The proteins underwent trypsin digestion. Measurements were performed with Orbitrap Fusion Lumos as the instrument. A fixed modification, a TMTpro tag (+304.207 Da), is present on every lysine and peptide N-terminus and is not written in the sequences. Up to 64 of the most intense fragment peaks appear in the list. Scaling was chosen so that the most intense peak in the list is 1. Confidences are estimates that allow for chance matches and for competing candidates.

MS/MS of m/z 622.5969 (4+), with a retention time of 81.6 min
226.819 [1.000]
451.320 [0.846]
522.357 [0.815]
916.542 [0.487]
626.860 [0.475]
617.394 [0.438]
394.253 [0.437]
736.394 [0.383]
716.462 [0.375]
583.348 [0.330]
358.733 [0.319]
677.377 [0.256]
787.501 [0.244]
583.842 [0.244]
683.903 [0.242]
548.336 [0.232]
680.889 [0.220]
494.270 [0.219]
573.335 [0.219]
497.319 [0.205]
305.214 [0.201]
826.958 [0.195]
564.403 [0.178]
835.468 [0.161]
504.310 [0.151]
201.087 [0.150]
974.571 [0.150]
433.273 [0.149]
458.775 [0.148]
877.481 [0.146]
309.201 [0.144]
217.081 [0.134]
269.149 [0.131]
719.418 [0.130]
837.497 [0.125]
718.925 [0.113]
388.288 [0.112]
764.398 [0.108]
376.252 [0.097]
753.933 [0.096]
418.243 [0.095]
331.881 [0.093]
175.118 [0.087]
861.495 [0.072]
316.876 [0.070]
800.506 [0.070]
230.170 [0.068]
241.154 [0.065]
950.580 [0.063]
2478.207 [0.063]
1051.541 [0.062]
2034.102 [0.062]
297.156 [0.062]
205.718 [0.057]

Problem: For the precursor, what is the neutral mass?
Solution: That works out to 2486.358 Da: (m/z − 1.00728) × 4.

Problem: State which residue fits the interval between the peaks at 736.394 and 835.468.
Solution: The observed gap, 99.074, agrees with the residue mass of valine (V), 99.068.

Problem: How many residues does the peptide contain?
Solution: The peptide is 18 residues long.

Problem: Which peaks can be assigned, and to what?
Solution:
mz,ion
175.12,y1 +R
494.27,y4 +YVG
736.39,y6 +IE
835.47,y7 +V
418.24,y7(2+)
1051.54,y9 +SE
376.25,b1 +A
497.32,b4(2+) +ANK
583.35,b6(2+) +GD
626.86,b7(2+) +S
718.93,b9(2+) +LA
826.96,b11(2+) +SE
753.93,b10-NH3(2+)
305.21,intact tag

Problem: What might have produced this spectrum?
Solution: AANKGDSLASEVIEYVGR (0.99)

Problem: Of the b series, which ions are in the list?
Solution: b1, b4, b6, b7, b9 and b11.

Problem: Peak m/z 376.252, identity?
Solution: The ion b1 accounts for m/z 376.252: the first residue (A), charge 1+.

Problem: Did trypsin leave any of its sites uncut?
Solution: missed=1; after K4.